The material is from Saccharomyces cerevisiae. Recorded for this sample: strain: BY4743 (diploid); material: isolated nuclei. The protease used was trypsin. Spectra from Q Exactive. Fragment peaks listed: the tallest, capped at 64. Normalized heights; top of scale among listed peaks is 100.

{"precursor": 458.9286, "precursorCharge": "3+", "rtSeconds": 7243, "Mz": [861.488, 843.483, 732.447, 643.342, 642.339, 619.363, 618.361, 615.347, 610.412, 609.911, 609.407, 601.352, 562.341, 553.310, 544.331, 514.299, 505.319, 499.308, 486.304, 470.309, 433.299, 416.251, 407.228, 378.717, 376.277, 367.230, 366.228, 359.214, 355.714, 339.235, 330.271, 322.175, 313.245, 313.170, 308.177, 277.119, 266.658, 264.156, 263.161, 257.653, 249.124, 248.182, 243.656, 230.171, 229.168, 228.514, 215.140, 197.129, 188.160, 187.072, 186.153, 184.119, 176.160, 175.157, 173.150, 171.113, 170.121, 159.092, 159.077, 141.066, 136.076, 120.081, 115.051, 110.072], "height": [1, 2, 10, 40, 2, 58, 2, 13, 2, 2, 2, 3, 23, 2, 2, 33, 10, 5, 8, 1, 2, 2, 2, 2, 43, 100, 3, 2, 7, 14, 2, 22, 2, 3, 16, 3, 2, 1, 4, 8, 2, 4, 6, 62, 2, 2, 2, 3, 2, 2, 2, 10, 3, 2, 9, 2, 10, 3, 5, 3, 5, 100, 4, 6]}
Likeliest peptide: (tmt)-HFELGGEK(tmt)
Confidence: 0.99
Explained intensity: 83%
Protein's organism: Saccharomyces cerevisiae
Measured neutral mass: 1373.764 Da
Fragment annotation:
imm H: 110.072
int. GG: 115.051
imm F: 120.081
int. GE-CO: 159.077
int. LG: 171.113
b1^2: 184.119
int. GE: 187.072
cleaved tag: 230.171
int. FE-CO: 249.124
b2^2: 257.653
int. FE: 277.119
b3-H2O^2: 313.170
b3^2: 322.175
a1: 339.235
b1: 367.230
y1: 376.277
b4^2: 378.717
b5^2: 407.228
a2: 486.304
y2: 505.319
b2: 514.299
y3-H2O: 544.331
y3: 562.341
y4-H2O: 601.352
a3: 615.347
y4: 619.363
b3: 643.342
y5: 732.447
y6-H2O: 843.483
y6: 861.488